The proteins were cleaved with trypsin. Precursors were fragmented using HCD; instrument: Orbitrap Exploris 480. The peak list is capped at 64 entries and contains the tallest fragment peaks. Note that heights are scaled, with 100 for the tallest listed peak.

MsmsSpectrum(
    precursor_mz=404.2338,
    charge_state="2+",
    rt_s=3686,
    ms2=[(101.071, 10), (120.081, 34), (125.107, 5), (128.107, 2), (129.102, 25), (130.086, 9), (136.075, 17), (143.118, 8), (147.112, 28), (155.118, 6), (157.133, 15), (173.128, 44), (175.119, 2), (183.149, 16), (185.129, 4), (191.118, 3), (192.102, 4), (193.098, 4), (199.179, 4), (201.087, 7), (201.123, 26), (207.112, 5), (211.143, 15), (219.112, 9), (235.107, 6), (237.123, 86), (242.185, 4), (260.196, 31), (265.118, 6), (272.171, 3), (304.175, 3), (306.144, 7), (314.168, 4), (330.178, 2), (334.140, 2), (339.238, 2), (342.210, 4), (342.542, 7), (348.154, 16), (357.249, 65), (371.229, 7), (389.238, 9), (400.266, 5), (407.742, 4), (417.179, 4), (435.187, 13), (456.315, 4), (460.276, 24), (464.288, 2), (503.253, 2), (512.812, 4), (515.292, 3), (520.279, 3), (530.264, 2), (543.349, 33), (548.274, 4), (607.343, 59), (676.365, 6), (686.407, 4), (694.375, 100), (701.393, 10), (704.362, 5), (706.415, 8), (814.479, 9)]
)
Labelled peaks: y6 (694.375), y5 (607.343), a2 (173.128), imm. F (120.081), y2 (260.196), y1 (147.112), b2 (201.123), y1-18 (129.102), y4 (460.276), internal-FAE (348.154), internal-SFAE (435.187), internal-FA (219.112), y1-17 (130.086), y3 (389.238), y3-18 (371.229), internal-AE (201.087), internal-SFA (306.144), internal-SF (235.107), y6-18 (676.365), internal-SF-28 (207.112), y2-18 (242.185), internal-AEL (314.168), b5 (548.274), internal-FA-28 (191.118), y5^2 (304.175), a5 (520.279), b5-18 (530.264), b3-18 (330.178)
Sequences that fit:
- LSFAELK | 95%
Molecular formula: C38H62N8O11
Precursor mass error: -0.9 ppm
Backbone bonds with an ion: 6 of 6
Residues whose order the peaks leave open: none
Probably mixed in: ALPLLSVDKPR, charge 3, m/z 403.58; its peaks: y1 (175.119), b2 (185.129), y2 (272.171), y3 (400.266), y4 (515.292), y6 (701.393), y7 (814.479)